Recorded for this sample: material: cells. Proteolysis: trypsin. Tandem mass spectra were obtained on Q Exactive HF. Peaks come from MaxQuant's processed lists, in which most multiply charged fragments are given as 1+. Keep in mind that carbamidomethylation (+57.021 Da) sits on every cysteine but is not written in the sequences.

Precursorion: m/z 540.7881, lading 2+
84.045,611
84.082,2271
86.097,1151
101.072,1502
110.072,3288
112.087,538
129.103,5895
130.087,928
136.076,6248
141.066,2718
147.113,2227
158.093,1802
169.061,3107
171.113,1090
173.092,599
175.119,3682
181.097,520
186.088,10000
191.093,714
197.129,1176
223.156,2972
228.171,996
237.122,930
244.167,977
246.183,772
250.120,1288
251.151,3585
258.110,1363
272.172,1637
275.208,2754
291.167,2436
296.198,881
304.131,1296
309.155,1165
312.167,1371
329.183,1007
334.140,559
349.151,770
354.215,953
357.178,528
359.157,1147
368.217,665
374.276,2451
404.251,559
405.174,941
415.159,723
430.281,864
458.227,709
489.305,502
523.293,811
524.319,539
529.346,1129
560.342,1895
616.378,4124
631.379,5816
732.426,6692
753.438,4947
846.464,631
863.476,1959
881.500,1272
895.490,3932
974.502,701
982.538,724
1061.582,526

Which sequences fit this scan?
ANYTAADVKK 99%

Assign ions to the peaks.
K-NH3 immonium (84.082) | y_1-H2O (129.103) | y_1-NH3 (130.087) | Y immonium (136.076) | y_1 (147.113) | a_2 (158.093) | b_2-NH3 (169.061) | internal TA (173.092) | b_2 (186.088) | internal VK (228.171) | internal AAD (258.110) | y_2 (275.208) | b_3 (349.151) | internal AADV (357.178) | internal TAAD (359.157) | y_3 (374.276) | y_4 (489.305) | y_5 (560.342) | y_6 (631.379) | y_7 (732.426) | y_8 (895.490)

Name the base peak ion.
You are looking at b_2 at m/z 186.088, which corresponds to the first 2 residues (AN), charge 1+.

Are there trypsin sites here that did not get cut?
1 skipped, after K9.

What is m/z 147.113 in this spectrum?
Peak at m/z 147.113, assigned y_1: the last residue (K), charge 1+.

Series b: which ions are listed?
b2 and b3.